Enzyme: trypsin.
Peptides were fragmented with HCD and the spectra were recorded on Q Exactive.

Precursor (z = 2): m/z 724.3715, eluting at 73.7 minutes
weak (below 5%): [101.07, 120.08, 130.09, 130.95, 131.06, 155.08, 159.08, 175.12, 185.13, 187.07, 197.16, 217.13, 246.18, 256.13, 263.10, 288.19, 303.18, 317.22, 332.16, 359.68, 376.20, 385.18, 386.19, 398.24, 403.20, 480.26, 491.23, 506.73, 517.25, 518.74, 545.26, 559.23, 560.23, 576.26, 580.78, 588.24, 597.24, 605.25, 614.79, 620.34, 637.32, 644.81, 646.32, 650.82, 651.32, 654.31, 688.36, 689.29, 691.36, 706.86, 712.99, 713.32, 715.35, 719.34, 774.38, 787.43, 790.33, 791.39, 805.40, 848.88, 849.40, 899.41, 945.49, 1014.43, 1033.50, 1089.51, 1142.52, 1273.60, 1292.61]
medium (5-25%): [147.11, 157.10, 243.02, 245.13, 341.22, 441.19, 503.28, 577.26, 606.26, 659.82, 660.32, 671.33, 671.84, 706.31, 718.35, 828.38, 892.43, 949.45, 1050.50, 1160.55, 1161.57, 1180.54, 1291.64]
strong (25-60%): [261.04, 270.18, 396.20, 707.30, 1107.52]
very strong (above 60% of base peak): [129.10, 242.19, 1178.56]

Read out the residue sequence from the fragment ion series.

Precursor at m/z 724.3715 and 2+, hence neutral mass 1446.728 Da.

y ladder from the C-terminus, baseline water + proton = 19.018:
y1 147.11: +128.09 = K
y2 246.18: +99.07 = V
y3 317.22: +71.04 = A
y(n) 503.28: +186.06 = possibly W, or A + D, or E + G
y(n) 691.36: +188.08 = possibly G + M, or S + T
y(n) 805.40: +114.04 = N
y(n) 892.43: +87.03 = S
y(n) 949.45: +57.02 = G
y(n) 1050.50: +101.05 = T
y(n) 1107.52: +57.02 = G
y(n) 1178.56: +71.04 = A
y(n) 1291.64: +113.08 = L/I
Last y ion to MH+: 156.10 = V with the terminal +57.02

b ladder from the N-terminus, baseline proton = 1.007:
b1 157.10: +156.09 = V with the terminal +57.02
b2 270.18: +113.08 = L/I
b3 341.22: +71.04 = A
b4 398.24: +57.02 = G

So far the sequence reads [Carbamidomethyl]-VLAGTGSN<gap 188.08><gap 186.06>AVK, with masses in place of the unread parts. I and L are not distinguished.

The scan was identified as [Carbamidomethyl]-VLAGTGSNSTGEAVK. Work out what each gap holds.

The gap of 188.08 is ST, calculated 188.080.
The gap of 186.06 is GE, calculated 186.064.
Total: 1446.731 Da calculated, 1446.728 Da from the precursor.

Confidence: fairly high
Peak assignments:
| m/z | ion |
|---|---|
| 129.10 | a1 |
| 130.09 | y1-NH3 |
| 147.11 | y1 |
| 157.10 | b1 |
| 159.08 | internal-GT |
| 185.13 | internal-LA |
| 187.07 | internal-GE |
| 242.19 | a2 |
| 246.18 | y2 |
| 270.18 | b2 |
| 317.22 | y3 |
| 341.22 | b3 |
| 398.24 | b4 |
| 503.28 | y5 |
| 545.26 | y12-H2O++ |
| 580.78 | y13-H2O++ |
| 637.32 | y14-H2O++ |
| 646.32 | y14++ |
| 691.36 | y7 |
| 805.40 | y8 |
| 892.43 | y9 |
| 949.45 | y10 |
| 1050.50 | y11 |
| 1089.51 | y12-H2O |
| 1107.52 | y12 |
| 1160.55 | y13-H2O |
| 1178.56 | y13 |
| 1291.64 | y14 |